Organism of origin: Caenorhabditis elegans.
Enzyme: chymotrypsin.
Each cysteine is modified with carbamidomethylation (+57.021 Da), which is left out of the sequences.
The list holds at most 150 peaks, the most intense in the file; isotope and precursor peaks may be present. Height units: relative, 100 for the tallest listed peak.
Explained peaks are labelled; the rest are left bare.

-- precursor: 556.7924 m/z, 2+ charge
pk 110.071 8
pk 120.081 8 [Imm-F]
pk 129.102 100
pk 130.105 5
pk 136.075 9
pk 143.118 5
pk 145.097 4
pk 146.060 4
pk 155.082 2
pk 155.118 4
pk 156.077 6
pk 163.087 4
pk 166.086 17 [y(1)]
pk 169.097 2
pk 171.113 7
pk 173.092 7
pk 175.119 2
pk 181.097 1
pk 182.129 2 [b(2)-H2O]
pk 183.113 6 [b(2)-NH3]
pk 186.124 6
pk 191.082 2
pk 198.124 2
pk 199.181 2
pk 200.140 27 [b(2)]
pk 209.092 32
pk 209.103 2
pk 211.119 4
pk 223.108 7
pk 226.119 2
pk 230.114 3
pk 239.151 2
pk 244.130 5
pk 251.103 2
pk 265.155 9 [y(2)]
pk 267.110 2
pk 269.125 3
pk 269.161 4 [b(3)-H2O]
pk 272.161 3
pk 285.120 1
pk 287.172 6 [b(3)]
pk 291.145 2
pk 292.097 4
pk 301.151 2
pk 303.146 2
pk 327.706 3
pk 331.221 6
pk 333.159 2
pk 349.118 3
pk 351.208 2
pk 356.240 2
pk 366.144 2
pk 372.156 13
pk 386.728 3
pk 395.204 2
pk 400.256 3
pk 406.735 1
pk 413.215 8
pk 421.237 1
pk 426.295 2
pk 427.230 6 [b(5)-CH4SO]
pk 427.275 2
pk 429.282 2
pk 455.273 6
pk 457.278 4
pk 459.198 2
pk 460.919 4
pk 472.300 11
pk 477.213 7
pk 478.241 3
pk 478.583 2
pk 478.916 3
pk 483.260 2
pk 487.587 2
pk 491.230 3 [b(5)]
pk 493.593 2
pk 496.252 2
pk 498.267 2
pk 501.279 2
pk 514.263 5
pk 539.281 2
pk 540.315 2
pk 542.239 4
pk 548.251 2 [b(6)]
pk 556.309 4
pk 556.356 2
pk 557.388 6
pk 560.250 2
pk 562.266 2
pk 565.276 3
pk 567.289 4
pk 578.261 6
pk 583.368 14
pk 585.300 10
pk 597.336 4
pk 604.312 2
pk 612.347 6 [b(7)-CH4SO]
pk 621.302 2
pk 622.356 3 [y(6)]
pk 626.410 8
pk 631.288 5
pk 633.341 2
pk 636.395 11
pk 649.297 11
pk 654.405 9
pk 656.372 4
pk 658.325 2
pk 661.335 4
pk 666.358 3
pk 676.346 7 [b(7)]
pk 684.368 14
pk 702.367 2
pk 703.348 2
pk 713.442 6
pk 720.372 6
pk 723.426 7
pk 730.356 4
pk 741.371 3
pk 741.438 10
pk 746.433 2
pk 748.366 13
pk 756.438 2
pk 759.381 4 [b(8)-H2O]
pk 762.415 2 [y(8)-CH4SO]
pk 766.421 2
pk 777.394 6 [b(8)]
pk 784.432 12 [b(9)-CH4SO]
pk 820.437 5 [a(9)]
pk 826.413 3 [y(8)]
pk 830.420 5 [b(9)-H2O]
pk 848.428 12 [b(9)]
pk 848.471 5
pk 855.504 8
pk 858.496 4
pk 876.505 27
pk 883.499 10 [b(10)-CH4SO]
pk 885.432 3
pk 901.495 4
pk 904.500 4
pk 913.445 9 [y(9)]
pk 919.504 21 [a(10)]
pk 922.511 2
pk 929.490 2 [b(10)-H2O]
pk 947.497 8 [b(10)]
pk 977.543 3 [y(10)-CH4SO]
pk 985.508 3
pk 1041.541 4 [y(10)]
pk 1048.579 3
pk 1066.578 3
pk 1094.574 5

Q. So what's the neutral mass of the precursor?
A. In daltons, 1111.570, from (m/z − 1.00728) × 2.

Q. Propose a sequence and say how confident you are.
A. AKSGM[Oxidation]GKTAVF
Chance of being right: 99%

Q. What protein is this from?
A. Spliceosome RNA helicase DDX39B homolog (hel-1, Q18212), residues 85 to 95.